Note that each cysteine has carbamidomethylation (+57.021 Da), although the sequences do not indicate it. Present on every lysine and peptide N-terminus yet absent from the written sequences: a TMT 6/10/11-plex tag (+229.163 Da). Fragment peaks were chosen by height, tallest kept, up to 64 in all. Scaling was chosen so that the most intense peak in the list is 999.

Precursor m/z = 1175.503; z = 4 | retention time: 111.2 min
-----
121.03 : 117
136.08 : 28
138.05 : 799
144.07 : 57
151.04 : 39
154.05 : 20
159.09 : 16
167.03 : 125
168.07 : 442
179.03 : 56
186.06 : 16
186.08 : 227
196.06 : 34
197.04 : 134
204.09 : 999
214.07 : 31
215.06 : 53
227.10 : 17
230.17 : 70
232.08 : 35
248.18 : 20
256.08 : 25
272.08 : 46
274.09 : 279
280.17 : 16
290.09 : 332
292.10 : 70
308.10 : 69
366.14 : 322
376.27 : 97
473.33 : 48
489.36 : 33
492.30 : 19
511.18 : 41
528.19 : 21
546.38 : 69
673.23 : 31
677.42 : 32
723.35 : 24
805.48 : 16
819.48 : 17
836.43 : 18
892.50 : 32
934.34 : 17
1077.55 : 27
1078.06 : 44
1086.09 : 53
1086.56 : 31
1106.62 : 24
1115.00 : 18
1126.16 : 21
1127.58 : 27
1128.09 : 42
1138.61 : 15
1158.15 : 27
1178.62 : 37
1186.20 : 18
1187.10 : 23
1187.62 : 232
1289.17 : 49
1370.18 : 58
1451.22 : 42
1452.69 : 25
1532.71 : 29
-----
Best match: SNYELN(+2527.86)DTLSQMGIK, highly likely, 90%
Mods: an N-glycan of composition HexNAc4Hex5NeuAc1NeuGc2 on N6
Monoisotopic mass: 4697.9923 Da
Intensity explained: 77%
Backbone bonds with an ion: 9 of 14
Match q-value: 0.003
Neutral mass: 4697.983 Da
Residues the ladder does not order: S1-E4, N6-D7, T8-L9
Annotated peaks: 136.08 immonium Y, 138.05 oxonium HexNAc fragment, 144.07 oxonium HexNAc fragment, 168.07 oxonium HexNAc-2H2O, 186.08 oxonium HexNAc-H2O, 204.09 oxonium HexNAc, 230.17 whole tag, 274.09 oxonium NeuAc-H2O, 290.09 oxonium NeuGc-H2O, 292.10 oxonium NeuAc, 308.10 oxonium NeuGc, 366.14 oxonium HexHexNAc, 376.27 y1+, 489.36 y2+, 528.19 oxonium Hex2HexNAc, 546.38 y3+, 677.42 y4+, 723.35 b4+, 805.48 y5+, 836.43 b5+, 892.50 y6+, 1086.09 Y0++, 1106.62 y8+, 1187.62 Y1++, 1289.17 Y2++, 1370.18 Y3++, 1451.22 Y4++

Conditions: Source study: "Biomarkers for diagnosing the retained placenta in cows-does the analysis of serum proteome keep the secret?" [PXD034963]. Sample from Bos taurus. Recorded for this sample: material: serum; time: 12-24 h after calving; mixed groups: retained placenta and physiologic puerperium samples plus pooled internal standard. Proteins were cut into peptides with trypsin. The data come from Q Exactive.